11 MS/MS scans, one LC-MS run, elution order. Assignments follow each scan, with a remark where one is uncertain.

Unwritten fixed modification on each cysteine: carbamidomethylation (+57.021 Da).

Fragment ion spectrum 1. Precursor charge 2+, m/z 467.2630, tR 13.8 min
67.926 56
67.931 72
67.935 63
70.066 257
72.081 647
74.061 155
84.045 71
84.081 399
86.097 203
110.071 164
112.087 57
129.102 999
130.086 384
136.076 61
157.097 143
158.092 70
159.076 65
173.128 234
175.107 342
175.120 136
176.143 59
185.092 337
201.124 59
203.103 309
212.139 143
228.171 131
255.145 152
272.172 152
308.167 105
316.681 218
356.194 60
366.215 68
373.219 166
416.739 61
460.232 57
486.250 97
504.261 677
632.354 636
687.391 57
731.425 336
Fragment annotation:
70.066: Imm-P
72.081: Imm-V
74.061: a1
84.081: Imm-K-NH3
112.087: Imm-R-NH3
158.092: y1-NH3
173.128: internal TV-CO
175.107: a2
175.120: y1
185.092: b2-H2O
201.124: internal TV
203.103: b2
228.171: internal VK
255.145: y2-NH3
272.172: y2
308.167: y5-NH3²⁺
316.681: y5²⁺
356.194: y3-NH3
366.215: y6²⁺
373.219: y3
416.739: y7²⁺
486.250: y4-H2O
504.261: y4
632.354: y5
731.425: y6
Best hit: TTVKMTPR
Conf.: 99%
Formula: C39H72N12O12S; Error: +0.1 ppm; Matched intensity: 69%; Stretches of unproven order: none

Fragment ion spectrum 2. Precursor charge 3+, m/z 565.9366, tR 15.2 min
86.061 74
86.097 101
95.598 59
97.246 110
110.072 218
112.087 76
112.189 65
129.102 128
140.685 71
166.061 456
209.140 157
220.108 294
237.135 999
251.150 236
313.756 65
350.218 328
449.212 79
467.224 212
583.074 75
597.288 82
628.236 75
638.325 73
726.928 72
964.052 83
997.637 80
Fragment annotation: none
Best hit: none found

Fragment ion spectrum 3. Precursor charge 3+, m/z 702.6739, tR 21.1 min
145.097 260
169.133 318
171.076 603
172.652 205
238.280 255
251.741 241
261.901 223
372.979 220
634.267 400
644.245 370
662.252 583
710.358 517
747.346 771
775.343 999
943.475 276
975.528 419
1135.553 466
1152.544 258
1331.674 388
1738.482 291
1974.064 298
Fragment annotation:
644.245: b5-H2O
662.252: b5
747.346: a6
775.343: b6
975.528: y9
1135.553: y10
1331.674: y12
Best hit: REECSIPVCGQEGRTTVK
Conf.: 60%

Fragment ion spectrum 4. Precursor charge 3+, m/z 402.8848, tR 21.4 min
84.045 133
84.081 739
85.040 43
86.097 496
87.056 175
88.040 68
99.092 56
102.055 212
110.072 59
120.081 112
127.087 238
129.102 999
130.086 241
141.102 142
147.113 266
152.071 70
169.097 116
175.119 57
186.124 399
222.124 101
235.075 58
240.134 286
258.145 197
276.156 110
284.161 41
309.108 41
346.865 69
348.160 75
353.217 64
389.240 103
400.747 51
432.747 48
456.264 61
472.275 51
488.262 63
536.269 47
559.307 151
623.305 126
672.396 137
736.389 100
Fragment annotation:
84.045: Imm-E-H2O
84.081: Imm-K-NH3
86.097: Imm-L/I
87.056: a1
102.055: Imm-E
129.102: y1-H2O
130.086: y1-NH3
147.113: y1
186.124: a2
258.145: y2-H2O
276.156: y2
284.161: b5-NH3²⁺
348.160: internal ISM[Oxidation]
389.240: y3
400.747: y7-CH4SO²⁺
432.747: y7²⁺
472.275: y4-CH4SO
488.262: y8-H2O²⁺
559.307: y5-CH4SO
623.305: y5
672.396: y6-CH4SO
736.389: y6
Best hit: NVEKISM[Oxidation]LEK
Conf.: 98%
Formula: C51H91N13O18S; Error: -0.0 ppm; Matched intensity: 74%; Stretches of unproven order: N1-E3, S6-M7

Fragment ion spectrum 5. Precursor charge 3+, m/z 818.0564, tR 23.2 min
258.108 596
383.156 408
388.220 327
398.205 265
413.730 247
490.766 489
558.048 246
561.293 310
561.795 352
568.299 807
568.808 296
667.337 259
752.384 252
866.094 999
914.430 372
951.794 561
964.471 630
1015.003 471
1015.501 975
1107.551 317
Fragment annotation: none
Best hit: none found

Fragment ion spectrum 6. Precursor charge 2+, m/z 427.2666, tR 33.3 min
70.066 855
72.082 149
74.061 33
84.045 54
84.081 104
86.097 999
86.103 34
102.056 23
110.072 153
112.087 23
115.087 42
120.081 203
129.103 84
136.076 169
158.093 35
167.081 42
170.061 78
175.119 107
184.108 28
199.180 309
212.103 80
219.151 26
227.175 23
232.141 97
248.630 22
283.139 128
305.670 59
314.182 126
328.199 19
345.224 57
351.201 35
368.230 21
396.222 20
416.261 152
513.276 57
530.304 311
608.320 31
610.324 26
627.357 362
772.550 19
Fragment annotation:
70.066: Imm-P
86.097: Imm-L/I
112.087: Imm-R-NH3
158.093: y1-NH3
175.119: y1
184.108: internal PN-CO
199.180: a2
212.103: internal PN
227.175: b2
232.141: y2
283.139: internal PNA
305.670: y6-NH3²⁺
314.182: y6²⁺
328.199: y3-NH3
345.224: y3
396.222: internal LPNA
416.261: y4
513.276: y5-NH3
530.304: y5
627.357: y6
Best hit: LLPNAIGR
Conf.: 95%
Formula: C38H68N12O10; Error: +0.6 ppm; Matched intensity: 74%; Stretches of unproven order: none

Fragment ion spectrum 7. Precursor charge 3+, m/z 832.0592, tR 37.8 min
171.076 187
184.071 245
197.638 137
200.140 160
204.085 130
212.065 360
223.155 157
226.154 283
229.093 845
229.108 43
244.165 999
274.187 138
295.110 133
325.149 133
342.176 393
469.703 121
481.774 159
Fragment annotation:
212.065: b2-NH3
226.154: y2-H2O
229.093: b2
244.165: y2
295.110: internal FM[Oxidation]
325.149: b3-NH3
342.176: b3
Best hit: NNIFM[Oxidation]SNSHPRDFVSCNTLPK
Conf.: 60%

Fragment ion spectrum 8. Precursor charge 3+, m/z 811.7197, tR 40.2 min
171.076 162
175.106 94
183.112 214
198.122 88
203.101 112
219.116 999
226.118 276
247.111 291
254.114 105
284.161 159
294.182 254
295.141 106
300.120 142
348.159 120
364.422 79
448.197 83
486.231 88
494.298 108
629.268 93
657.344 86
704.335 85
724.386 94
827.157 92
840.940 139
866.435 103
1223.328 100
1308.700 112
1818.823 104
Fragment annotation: none
Best hit: unknown

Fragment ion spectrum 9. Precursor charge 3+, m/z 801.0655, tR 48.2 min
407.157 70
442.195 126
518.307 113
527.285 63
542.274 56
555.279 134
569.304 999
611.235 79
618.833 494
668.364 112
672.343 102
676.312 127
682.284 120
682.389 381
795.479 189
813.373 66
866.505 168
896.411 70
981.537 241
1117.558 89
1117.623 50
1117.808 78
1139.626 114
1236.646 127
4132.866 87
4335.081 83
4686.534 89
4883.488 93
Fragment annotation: none
Best hit: none found

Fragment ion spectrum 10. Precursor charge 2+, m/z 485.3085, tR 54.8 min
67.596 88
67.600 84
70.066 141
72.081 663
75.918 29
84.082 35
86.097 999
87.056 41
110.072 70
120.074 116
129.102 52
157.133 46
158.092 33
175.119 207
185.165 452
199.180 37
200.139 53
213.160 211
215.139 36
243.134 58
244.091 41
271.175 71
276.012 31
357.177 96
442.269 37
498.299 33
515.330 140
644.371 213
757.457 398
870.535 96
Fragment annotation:
72.081: Imm-V
86.097: Imm-L/I
158.092: y1-NH3
175.119: y1
185.165: a2
213.160: b2
644.371: y5
757.457: y6
870.535: y7
Best hit: VLIDLIQR
Conf.: 35%
Not ruled out: VLLDILQR [35%]

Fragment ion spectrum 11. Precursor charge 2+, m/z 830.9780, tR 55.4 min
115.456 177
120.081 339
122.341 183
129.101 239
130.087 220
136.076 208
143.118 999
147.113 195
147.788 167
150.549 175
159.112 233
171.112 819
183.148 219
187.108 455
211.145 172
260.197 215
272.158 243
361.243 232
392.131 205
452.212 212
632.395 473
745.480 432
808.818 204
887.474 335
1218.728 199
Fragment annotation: none
Best hit: none found

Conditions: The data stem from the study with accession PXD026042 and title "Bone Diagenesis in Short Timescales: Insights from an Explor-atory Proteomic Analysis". This one is from Rattus rattus. Sample details: material: limb bone; extract: acid-insoluble guanidine hydrochloride extract. The protease used was trypsin. Acquired on Q Exactive HF.